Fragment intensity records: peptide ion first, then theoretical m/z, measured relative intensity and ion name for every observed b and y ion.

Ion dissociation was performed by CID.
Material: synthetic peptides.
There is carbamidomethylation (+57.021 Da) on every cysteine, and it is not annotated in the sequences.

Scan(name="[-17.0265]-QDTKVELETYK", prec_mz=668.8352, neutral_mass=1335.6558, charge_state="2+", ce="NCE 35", masses=np.array([310.1761, 327.1789, 411.2238, 456.2089, 505.2819, 540.2664, 555.2773, 653.3505, 684.3199, 782.3931, 797.4039, 881.4615, 926.4465, 1009.5565, 1027.4943, 1190.5576]), heights=np.array([90, 20, 180, 60, 110, 140, 999, 330, 80, 909, 60, 839, 90, 100, 50, 40]), ann=["y2", "y5++", "y3", "b4", "y8++", "y4", "b5", "y5", "b6", "y6", "b7", "y7", "b8", "y8", "b9", "b10"])

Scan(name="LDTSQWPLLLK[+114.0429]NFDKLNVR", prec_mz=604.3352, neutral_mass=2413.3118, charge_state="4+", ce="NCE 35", masses=np.array([229.1183, 274.1874, 330.1660, 372.7218, 388.2303, 417.1980, 454.2614, 491.9561, 501.3144, 503.2774, 545.2566, 562.0016, 624.3464, 666.7143, 680.8884, 695.7250, 714.3845, 729.4075, 731.3359, 737.4304, 744.4363, 762.4145, 767.7499, 793.9725, 828.3887, 842.4988, 935.5385, 941.4727, 999.5678, 1043.0839]), heights=np.array([60, 10, 20, 60, 60, 20, 20, 40, 60, 50, 40, 140, 330, 160, 180, 190, 30, 999, 70, 260, 10, 110, 150, 100, 20, 370, 30, 30, 20, 20]), ann=["b2", "y2", "b3", "y6++", "y3", "b4", "y10+++", "y11+++", "y4", "y8++", "b5", "y13+++", "y9++", "y15+++", "y10++", "y16+++", "b17+++", "y17+++", "b6", "y11++", "y6", "b12++", "y18+++", "y12++", "b7", "y13++", "y14++", "b8", "y15++", "y16++"])

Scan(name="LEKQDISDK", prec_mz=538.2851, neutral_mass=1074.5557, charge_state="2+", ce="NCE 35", masses=np.array([243.1339, 262.1397, 349.1718, 353.1743, 371.2289, 417.2218, 462.2558, 465.2324, 481.7431, 499.2875, 577.2828, 614.3144, 705.3414, 727.3985, 814.4305, 833.4363, 929.4575, 962.4789]), heights=np.array([140, 70, 220, 20, 40, 999, 490, 20, 240, 200, 240, 330, 500, 110, 40, 579, 170, 60]), ann=["b2", "y2", "y3", "y6++", "b3", "y7++", "y4", "b8++", "y8++", "b4", "y5", "b5", "y6", "b6", "b7", "y7", "b8", "y8"])

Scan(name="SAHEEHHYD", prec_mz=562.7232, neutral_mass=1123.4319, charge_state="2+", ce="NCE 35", masses=np.array([296.1353, 297.1081, 414.6728, 425.1779, 434.1670, 483.6887, 496.2045, 519.2072, 554.2205, 691.2794, 700.2686, 828.3383, 829.3111, 966.3701]), heights=np.array([40, 100, 150, 30, 90, 999, 370, 50, 340, 120, 90, 110, 130, 10]), ann=["b3", "y2", "b7++", "b4", "y3", "y7++", "b8++", "y8++", "b5", "b6", "y5", "b7", "y6", "y7"])